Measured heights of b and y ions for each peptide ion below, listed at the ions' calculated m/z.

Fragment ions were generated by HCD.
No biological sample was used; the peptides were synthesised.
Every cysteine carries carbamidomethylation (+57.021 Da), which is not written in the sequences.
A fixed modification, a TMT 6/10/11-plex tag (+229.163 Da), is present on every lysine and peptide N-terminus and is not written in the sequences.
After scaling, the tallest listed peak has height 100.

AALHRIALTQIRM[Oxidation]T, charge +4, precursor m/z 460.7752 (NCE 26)
mz=120.066 int=3 = y1
mz=212.105 int=2 = y3 2+
mz=260.168 int=1 = b5 3+
mz=267.101 int=1 = y2
mz=268.647 int=2 = y4 2+
mz=297.862 int=3 = b6 3+
mz=311.697 int=2 = b4 2+
mz=321.541 int=21 = b7 3+
mz=332.676 int=4 = y5 2+
mz=359.236 int=15 = b8 3+
mz=372.244 int=6 = b2
mz=383.200 int=4 = y6 2+
mz=389.748 int=4 = b5 2+
mz=392.919 int=26 = b9 3+
mz=423.202 int=33 = y3
mz=435.605 int=11 = b10 3+
mz=446.290 int=4 = b6 2+
mz=473.300 int=9 = b11 3+
mz=481.809 int=52 = b7 2+
mz=485.328 int=4 = b3
mz=525.333 int=9 = b12 3+
mz=536.286 int=54 = y4
mz=538.351 int=100 = b8 2+
mz=574.345 int=11 = b13 3+
mz=588.874 int=41 = b9 2+
mz=652.904 int=37 = b10 2+
mz=664.345 int=26 = y5
mz=678.382 int=2 = y11 2+
mz=765.392 int=6 = y6

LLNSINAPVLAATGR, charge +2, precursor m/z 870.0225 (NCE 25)
mz=343.254 int=100 = b1
mz=404.225 int=16 = y4
mz=456.338 int=82 = b2
mz=475.262 int=22 = y5
mz=570.381 int=47 = b3
mz=588.346 int=13 = y6
mz=657.413 int=31 = b4
mz=770.497 int=37 = b5
mz=784.468 int=55 = y8
mz=855.505 int=40 = y9
mz=884.540 int=36 = b6
mz=955.577 int=53 = b7
mz=969.548 int=46 = y10
mz=1082.632 int=16 = y11
mz=1151.699 int=15 = b9
mz=1169.664 int=21 = y12
mz=1264.783 int=12 = b10
mz=1283.707 int=39 = y13
mz=1335.820 int=13 = b11
mz=1396.791 int=36 = y14

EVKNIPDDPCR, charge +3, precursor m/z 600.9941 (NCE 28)
mz=175.119 int=17 = y1
mz=335.150 int=1 = y2
mz=359.213 int=8 = b1
mz=408.273 int=5 = b3 2+
mz=432.202 int=100 = y3
mz=458.281 int=3 = b2
mz=465.295 int=26 = b4 2+
mz=521.837 int=21 = b5 2+
mz=547.229 int=8 = y4
mz=627.877 int=17 = b7 2+
mz=685.390 int=59 = b8 2+
mz=721.885 int=1 = y10 2+
mz=759.309 int=9 = y6
mz=813.932 int=2 = b10 2+
mz=929.582 int=3 = b4
mz=986.436 int=1 = y8

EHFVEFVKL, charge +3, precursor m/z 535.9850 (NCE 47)
mz=248.639 int=21 = b2 2+
mz=322.174 int=13 = b3 2+
mz=359.213 int=62 = b1
mz=371.708 int=2 = b4 2+
mz=436.229 int=2 = b5 2+
mz=489.360 int=24 = y2
mz=496.272 int=100 = b2
mz=588.428 int=7 = y3
mz=643.340 int=12 = b3
mz=735.497 int=3 = y4
mz=742.409 int=2 = b4
mz=864.539 int=2 = y5
mz=871.451 int=2 = b5

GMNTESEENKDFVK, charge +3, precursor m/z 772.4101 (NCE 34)
mz=287.192 int=18 = b1
mz=376.276 int=68 = y1
mz=418.232 int=15 = b2
mz=475.344 int=24 = y2
mz=532.275 int=16 = b3
mz=547.852 int=14 = y5 2+
mz=604.874 int=41 = y6 2+
mz=622.413 int=67 = y3
mz=633.323 int=9 = b4
mz=669.395 int=28 = y7 2+
mz=733.916 int=8 = y8 2+
mz=737.440 int=24 = y4
mz=762.365 int=33 = b5
mz=777.432 int=28 = y9 2+
mz=789.895 int=18 = b10 2+
mz=841.954 int=13 = y10 2+
mz=847.409 int=100 = b11 2+
mz=849.397 int=10 = b6
mz=892.478 int=7 = y11 2+
mz=920.943 int=20 = b12 2+
mz=949.499 int=14 = y12 2+
mz=970.477 int=23 = b13 2+
mz=978.440 int=16 = b7
mz=1015.019 int=6 = y13 2+
mz=1107.483 int=12 = b8
mz=1221.526 int=5 = b9